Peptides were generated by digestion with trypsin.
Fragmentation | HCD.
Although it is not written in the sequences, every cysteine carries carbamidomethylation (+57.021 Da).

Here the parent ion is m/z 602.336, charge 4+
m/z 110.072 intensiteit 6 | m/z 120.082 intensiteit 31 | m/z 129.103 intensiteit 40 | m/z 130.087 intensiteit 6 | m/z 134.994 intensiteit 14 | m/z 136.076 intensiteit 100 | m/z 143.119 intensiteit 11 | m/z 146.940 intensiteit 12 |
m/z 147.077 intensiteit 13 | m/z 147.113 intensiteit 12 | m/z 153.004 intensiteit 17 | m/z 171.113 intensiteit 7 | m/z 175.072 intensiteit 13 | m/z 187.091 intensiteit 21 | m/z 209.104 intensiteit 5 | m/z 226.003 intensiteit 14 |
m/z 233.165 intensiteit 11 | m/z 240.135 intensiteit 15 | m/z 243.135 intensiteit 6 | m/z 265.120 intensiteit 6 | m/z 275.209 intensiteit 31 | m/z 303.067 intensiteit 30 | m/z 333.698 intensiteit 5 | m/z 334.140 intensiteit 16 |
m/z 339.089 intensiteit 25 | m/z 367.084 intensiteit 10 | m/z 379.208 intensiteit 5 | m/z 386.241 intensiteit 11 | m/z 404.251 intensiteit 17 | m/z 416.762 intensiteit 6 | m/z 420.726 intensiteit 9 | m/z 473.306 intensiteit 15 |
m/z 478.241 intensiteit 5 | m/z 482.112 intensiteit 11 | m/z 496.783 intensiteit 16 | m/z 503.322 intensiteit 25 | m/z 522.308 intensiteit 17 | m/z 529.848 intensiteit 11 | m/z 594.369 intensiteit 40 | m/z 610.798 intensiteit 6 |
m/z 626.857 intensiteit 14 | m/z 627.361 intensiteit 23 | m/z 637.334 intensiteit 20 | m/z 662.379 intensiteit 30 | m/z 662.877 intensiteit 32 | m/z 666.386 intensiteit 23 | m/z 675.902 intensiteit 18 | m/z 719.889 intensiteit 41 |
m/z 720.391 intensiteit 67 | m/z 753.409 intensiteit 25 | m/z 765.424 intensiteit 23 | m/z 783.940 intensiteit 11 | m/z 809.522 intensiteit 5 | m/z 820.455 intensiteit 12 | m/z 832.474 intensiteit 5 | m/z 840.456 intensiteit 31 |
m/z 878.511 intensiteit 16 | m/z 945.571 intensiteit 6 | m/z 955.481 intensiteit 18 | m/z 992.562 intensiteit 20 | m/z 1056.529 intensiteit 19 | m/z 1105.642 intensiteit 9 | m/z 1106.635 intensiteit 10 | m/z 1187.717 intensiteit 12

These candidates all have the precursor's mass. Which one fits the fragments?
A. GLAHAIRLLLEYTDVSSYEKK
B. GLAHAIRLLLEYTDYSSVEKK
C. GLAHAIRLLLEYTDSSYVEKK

Answer: C
How many b and y ions does each candidate match? 17 for A, 18 for B and 21 for C.

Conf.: 0.99
Explained peaks: 147.113 = y1+ +K | 275.209 = y2+ +K | 404.251 = y3+ +E | 503.322 = y4+ +V | 666.386 = y5+ +Y | 333.698 = y5++ | 753.409 = y6+ +S | 840.456 = y7+ +S | 420.726 = y7++ | 955.481 = y8+ +D | 478.241 = y8++ | 1056.529 = y9+ +T | 171.113 = b2+ +GL | 379.208 = b4+ +AH | 416.762 = b8++ | 473.306 = b9++ +L | 529.848 = b10++ +L | 1187.717 = b11+ +E | 594.369 = b11++ | 675.902 = b12++ +Y | 783.940 = b14++ +TD | 129.103 = y1-H2O+ | 130.087 = y1-NH3+ | 386.241 = y3-H2O+ | 143.119 = a2+ | 147.077 = int SS-CO | 175.072 = int SS | 209.104 = int AH | 243.135 = int LE | 265.120 = int YT | 110.072 = Imm-H | 136.076 = Imm-Y